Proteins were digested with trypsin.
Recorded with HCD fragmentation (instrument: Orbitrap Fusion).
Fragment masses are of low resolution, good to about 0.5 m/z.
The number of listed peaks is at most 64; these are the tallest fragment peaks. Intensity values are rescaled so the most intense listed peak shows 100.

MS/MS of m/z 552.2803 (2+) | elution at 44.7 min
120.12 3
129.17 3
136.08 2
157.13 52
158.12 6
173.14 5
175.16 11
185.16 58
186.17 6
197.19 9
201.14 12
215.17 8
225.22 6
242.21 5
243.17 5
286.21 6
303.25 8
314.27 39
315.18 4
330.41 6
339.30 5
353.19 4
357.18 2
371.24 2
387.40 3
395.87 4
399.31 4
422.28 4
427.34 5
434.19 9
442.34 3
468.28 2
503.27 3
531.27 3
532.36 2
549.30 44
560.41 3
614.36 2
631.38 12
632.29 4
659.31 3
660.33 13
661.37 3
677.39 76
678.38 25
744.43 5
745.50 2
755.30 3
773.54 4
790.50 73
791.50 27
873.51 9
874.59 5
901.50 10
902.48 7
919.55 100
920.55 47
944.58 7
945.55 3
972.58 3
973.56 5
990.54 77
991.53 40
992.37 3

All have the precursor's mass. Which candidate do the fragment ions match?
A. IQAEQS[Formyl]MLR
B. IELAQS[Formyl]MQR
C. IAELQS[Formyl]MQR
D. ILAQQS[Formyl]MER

C - IAELQS[Formyl]MQR.

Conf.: probable, 90%
Interpreted peaks: 919.55: y7+, 990.54: y8+, 677.39: y5+, 790.50: y6+, 185.16: b2+, 157.13: a2+ or y1-H2O+, 920.55: y7+ M+1, 549.30: y4+, 991.53: y8+ M+1, 314.27: b3+, 791.50: y6+ M+1, 678.38: y5+ M+1, 660.33: y5-NH3+, 175.16: y1+, 901.50: y7-H2O+ or a8+, 434.19: y3+, 303.25: y2+, 973.56: y8-NH3+, 339.30: y5++, 427.34: b4+, 395.87: y6++, 399.31: a4+, 531.27: y4-H2O+, 972.58: y8-H2O+, 659.31: y5-H2O+, 661.37: y5-NH3+ M+1